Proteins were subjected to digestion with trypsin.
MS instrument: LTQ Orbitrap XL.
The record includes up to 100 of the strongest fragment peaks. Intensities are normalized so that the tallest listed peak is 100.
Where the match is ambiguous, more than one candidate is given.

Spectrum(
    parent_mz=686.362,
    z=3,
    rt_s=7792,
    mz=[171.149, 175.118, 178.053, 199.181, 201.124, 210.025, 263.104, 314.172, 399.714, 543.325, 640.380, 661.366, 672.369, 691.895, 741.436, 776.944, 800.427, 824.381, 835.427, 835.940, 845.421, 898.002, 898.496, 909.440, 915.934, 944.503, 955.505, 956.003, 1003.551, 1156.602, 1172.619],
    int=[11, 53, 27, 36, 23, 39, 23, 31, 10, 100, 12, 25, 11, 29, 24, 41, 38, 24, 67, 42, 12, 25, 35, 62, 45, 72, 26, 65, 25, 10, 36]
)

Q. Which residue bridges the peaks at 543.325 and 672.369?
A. The difference is 129.044, which corresponds to glutamate (E), residue mass 129.043.

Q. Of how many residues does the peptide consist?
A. A total of 19 residues.

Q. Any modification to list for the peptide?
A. Negative.

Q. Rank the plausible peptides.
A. FDGNAAVLLNNKQEPIGTR (confidence 0.99)

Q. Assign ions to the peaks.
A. 175.118 is y1, 263.104 is b2, 543.325 is y5, 672.369 is y6, 691.895 is y12^2+, 741.436 is y13^2+, 776.944 is y14^2+, 800.427 is y7, 898.002 is y17^2+, 898.496 is y17^2+ 13C, 955.505 is y18^2+, 1156.602 is y10